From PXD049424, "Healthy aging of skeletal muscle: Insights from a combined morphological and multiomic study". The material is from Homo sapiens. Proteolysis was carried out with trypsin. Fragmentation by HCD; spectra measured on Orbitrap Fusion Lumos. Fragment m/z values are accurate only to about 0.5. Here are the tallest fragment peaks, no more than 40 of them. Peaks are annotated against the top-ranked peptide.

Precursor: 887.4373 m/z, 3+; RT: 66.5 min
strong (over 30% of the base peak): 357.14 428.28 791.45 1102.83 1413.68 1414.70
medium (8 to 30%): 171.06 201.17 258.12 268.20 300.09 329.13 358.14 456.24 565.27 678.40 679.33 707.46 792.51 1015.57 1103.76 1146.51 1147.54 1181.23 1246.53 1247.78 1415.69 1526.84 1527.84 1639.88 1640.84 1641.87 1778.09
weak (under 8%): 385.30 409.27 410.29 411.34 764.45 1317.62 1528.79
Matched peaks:
- y3, 409.27
- y8, 1015.57
- y9, 1146.51
- y12, 1413.68
- y12++, 707.46
- y13, 1526.84
- y14, 1639.88
- y19++, 1102.83
- y21++, 1181.23
- b2, 171.06
- b3, 300.09
- b4, 357.14
- b5, 456.24
- b12, 1247.78
- a4, 329.13
- a5, 428.28
- b4 13C, 358.14
- y9 13C, 1147.54
- y12 13C, 1414.70
- y13 13C, 1527.84
- y14 13C, 1640.84
ID: VAEGVPTTQ(+0.98)HLLPGLMEGQEYSFR (40%); else VAEGVPTTQHLLPGLMEGQ(+0.98)EYSFR (15%); else VAEGVPTTQHLLPGLMEGQEYSFR picked at isotope +1 (10%); else something else (35%)
Observed mass: 2659.290 Da